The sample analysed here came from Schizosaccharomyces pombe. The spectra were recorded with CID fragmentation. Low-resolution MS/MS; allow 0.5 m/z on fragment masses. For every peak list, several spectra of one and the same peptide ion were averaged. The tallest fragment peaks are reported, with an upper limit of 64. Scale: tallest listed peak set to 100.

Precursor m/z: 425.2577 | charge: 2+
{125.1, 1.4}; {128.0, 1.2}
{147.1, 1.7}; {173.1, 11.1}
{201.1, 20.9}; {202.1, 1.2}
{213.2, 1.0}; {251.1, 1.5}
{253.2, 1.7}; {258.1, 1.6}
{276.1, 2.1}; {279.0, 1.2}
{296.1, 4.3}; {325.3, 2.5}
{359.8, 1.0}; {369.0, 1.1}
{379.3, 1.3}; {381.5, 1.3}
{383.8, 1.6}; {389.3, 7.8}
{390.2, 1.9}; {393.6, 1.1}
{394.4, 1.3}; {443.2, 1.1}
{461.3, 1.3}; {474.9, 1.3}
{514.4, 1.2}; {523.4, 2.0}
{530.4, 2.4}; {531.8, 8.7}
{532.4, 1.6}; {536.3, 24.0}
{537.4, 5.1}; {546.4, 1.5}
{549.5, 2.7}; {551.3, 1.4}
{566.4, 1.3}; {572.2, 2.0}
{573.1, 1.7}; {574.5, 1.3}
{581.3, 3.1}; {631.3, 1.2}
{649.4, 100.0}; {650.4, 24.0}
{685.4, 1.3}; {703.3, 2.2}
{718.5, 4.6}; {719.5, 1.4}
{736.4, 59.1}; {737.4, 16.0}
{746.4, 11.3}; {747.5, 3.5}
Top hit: ISLFLEK
Probability correct: 99%
Not ruled out: nothing close
Modifications: none
Share of listed intensity explained: 80%
Taxon: Schizosaccharomyces pombe
Labelled peaks: y5 649.4 | y6 736.4 | y4 536.3 | y5 iso1 650.4 | b2 201.1 | y6 iso1 737.4 | a2 173.1 | y3 389.3 | y4 iso1 537.4 | y6-H2O 718.5 | b3-H2O 296.1 | y5^2 325.3 | b6 703.3 | y2 276.1 | y3 iso1 390.2 | y6-H2O iso1 719.5